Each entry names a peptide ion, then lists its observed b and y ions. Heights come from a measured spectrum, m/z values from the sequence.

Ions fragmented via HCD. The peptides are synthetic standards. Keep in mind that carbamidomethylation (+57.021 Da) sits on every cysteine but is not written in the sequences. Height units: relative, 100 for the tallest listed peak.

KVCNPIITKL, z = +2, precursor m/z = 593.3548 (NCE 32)
132.102 100 y1+
228.171 10 b2+
260.197 68 y2+
300.152 7 b5++
356.694 10 b6++
361.245 51 y3+
388.201 10 b3+
463.760 7 b8++
474.329 17 y4+
502.244 41 b4+
599.297 15 b5+
684.465 15 y6+
712.381 56 b6+
798.508 15 y7+
825.465 81 b7+
926.513 51 b8+
958.539 34 y8+
1057.607 15 y9+

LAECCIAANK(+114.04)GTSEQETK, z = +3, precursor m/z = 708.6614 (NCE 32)
147.113 9 y1+
185.128 49 b2+
248.160 20 y2+
314.171 10 b3+
377.203 9 y3+
474.202 6 b4+
505.262 12 y4+
561.275 12 y9++
618.297 13 y10++
623.289 2 b10++
634.232 10 b5+
634.304 6 y5+
653.815 7 y11++
689.334 11 y12++
721.336 29 y6+
745.876 5 y13++
747.316 5 b6+
818.354 4 b7+
822.384 24 y7+
825.891 8 y14++
874.391 3 b15++
879.405 100 y8+
889.391 4 b8+
905.907 8 y15++
970.428 4 y16++
989.436 2 b17++
1003.434 2 b9+
1005.946 5 y17++
1121.543 16 y9+
1235.586 19 y10+
1306.623 21 y11+
1377.661 27 y12+
1490.745 5 y13+
1650.775 1 y14+

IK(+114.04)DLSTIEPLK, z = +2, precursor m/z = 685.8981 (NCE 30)
147.113 15 y1+
260.197 5 y2+
356.229 13 b2+
357.250 57 y3+
471.256 18 b3+
486.292 13 y4+
584.340 6 b4+
599.376 5 y5+
629.356 49 y10++
671.372 3 b5+
700.424 10 y6+
772.420 5 b6+
787.456 27 y7+
885.504 5 b7+
900.540 25 y8+
1014.547 15 b8+
1015.567 100 y9+
1224.683 2 b10+
1257.705 10 y10+

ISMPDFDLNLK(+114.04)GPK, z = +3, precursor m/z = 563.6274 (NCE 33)
147.113 2 y1+
201.123 19 b2+
244.166 7 y2+
301.187 31 y3+
332.164 2 b3+
442.272 1 y7++
543.325 24 y4+
544.244 2 b5+
573.319 5 y9++
630.833 3 y10++
656.409 18 y5+
679.359 100 y11++
691.312 2 b6+
744.879 13 y12++
770.452 32 y6+
806.339 4 b7+
883.536 17 y7+
998.563 19 y8+
1033.466 1 b9+
1145.631 18 y9+
1260.658 16 y10+
1357.711 12 y11+

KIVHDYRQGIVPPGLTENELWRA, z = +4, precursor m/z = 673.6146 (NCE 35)
242.186 3 b2+
246.156 14 y2+
341.255 5 b3+
404.228 2 b10+++
432.235 29 y3+
437.251 3 b11+++
469.602 3 b12+++
478.314 3 b4+
520.785 1 b8++
545.319 27 y4+
549.296 7 b9++
592.337 15 b16+++
593.341 8 b5+
605.838 24 b10++
655.372 67 b11++
674.362 100 y5+
691.857 4 y12++
703.899 12 b12++
716.380 3 b19+++
752.425 2 b13++
780.936 38 b14++
788.405 31 y6+
837.478 12 b15++
888.002 3 b16++
917.448 15 y7+
952.523 3 b17++
1018.495 8 y8+
1210.669 2 b10+
1309.738 10 b11+

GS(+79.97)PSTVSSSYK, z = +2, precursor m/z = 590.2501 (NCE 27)
147.113 16 y1+
225.027 7 b2+
310.176 7 y2+
397.208 7 y3+
478.240 100 y9++
484.240 12 y4+
571.272 45 y5+
670.341 29 y6+
771.388 39 y7+
858.420 82 y8+
955.473 21 y9+

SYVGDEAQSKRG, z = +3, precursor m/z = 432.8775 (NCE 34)
232.140 15 y2+
251.103 50 b2+
323.685 15 y6++
360.235 15 y3+
388.206 31 y7++
445.720 31 y8++
447.267 73 y4+
474.231 100 y9++
523.765 35 y10++
575.326 77 y5+
646.363 81 y6+
775.406 31 y7+
890.433 19 y8+
947.454 62 y9+

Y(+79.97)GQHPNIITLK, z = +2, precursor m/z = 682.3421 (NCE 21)
147.113 43 y1+
260.197 27 y2+
361.245 44 y3+
468.287 7 y8++
474.329 20 y4+
532.317 7 y9++
552.747 20 b9++
566.176 100 b4+
798.508 93 y7+
890.356 22 b7+
935.567 25 y8+
1003.440 60 b8+
1104.487 7 b9+
1217.571 25 b10+

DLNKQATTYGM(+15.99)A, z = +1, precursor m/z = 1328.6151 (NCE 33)
229.118 27 b2+
237.090 9 y2+
294.112 13 y3+
343.161 39 b3+
457.175 14 y4+
471.256 41 b4+
558.223 8 y5+
599.315 100 b5+
659.271 4 y6+
670.352 71 b6+
730.308 6 y7+
771.400 30 b7+
858.366 9 y8+
872.447 19 b8+
986.461 9 y9+
1035.510 20 b9+
1092.532 9 b10+
1213.588 5 y11+

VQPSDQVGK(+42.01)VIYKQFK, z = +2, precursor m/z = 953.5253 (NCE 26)
228.134 10 b2+
422.240 2 y3+
527.246 4 b5+
550.335 3 y4+
690.406 2 y11++
713.398 4 y5+
754.373 2 b7+
791.435 1 y13++
826.482 5 y6+
839.962 100 y14++
925.551 2 y7+
1152.678 11 y9+
1251.746 4 y10+
1379.805 1 y11+
1678.916 13 y14+

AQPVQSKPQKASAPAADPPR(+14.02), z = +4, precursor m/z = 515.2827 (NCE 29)
189.135 6 y1+
192.124 7 y3++
200.103 38 b2+
286.187 4 y2+
369.201 22 y7++
383.240 100 y3+
404.719 2 y8++
498.267 9 y4+
547.801 3 y11++
554.969 3 y16+++
569.304 9 y5+
587.992 2 y17+++
620.343 39 y18+++
640.341 6 y6+
660.357 8 y13++
737.394 24 y7+
767.920 5 y15++
808.431 3 y8+
831.950 8 y16++
895.463 4 y9+
966.500 3 y10+

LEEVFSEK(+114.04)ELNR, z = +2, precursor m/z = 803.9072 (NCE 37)
175.119 39 y1+
243.134 92 b2+
372.177 56 b3+
402.246 16 y3+
531.289 20 y4+
773.426 37 y5+
902.469 29 y6+
989.501 79 y7+
1136.569 100 y8+
1235.638 24 y9+
1364.680 14 y10+